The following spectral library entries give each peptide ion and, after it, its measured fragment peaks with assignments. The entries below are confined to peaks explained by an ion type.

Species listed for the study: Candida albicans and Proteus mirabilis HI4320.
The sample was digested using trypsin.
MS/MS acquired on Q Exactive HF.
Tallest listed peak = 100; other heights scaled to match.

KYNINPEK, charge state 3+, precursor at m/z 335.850
129.1025 100 y1-H2O
130.0867 47 y1-NH3
136.0758 83 Imm-Y
147.1128 56 y1
187.1081 10 y3²⁺
258.1451 59 y2-H2O
264.1705 8 a2
274.1562 25 b2-H2O
275.1386 6 b2-NH3
276.1547 25 y2
292.1665 10 b2
373.2088 70 y3
388.1991 39 b3-H2O
389.1824 37 b3-NH3
406.2096 48 b3
470.2261 9 y4-NH3
491.2989 22 a4
502.2641 9 b4-NH3
519.2917 12 b4
Match probability: 0.99

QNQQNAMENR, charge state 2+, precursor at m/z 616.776
175.1187 97 y1
225.0984 57 b2-H2O
226.0800 78 b2-NH3
289.1613 100 y2
354.1408 51 b3-NH3
418.1990 51 y3
549.2437 54 y4
734.3326 79 y6
845.3546 54 y7-NH3
862.3746 49 y7
Match probability: 0.99

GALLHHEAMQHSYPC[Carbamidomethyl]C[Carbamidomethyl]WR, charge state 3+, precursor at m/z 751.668
133.0432 13 Imm-C(cam)
136.0759 26 Imm-Y
158.0929 10 y1-NH3
175.0898 20 internal AM-CO
175.1191 37 y1
203.0853 30 internal AM
242.1508 50 b3
251.1501 9 internal LH
267.1099 16 internal HE
275.1246 27 internal HH
338.1451 16 internal HEA
418.1215 14 internal PC[Carbamidomethyl]C[Carbamidomethyl]
464.3019 10 a5
492.2896 21 b5
629.3525 15 b6
681.2643 12 y4
761.2786 11 y5-NH3
778.3129 100 y5
829.4275 18 b8
941.3708 34 y6
1028.4103 61 y7
1088.5298 25 b10
1165.4716 19 y8
Match probability: 0.99

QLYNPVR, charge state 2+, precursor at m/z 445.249
136.0759 99 Imm-Y
158.0930 14 y1-NH3
175.1192 100 y1
214.1553 17 a2
224.1395 16 b2-H2O
257.1628 5 y2-NH3
311.1728 5 internal NPV
354.2164 19 y3-NH3
371.2404 54 y3
468.2554 15 y4-NH3
485.2814 26 y4
501.2501 8 b4-H2O
648.3480 49 y5
761.4226 6 y6
Match probability: 0.99

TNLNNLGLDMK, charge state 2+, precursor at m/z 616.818
129.1024 55 y1-H2O
130.0860 23 y1-NH3
147.1128 40 y1
188.1024 7 a2
199.0708 8 b2-NH3
216.0974 100 b2
278.1530 59 y2
286.1385 26 internal GLD
311.1717 7 b3-H2O
312.1562 8 b3-NH3
329.1831 14 b3
342.1764 28 internal NLN
375.1730 6 y3-H2O
393.1799 20 y3
506.2650 9 y4
563.2850 43 y5
676.3640 12 y6
790.4067 13 y7
904.4510 12 y8
Match probability: 0.99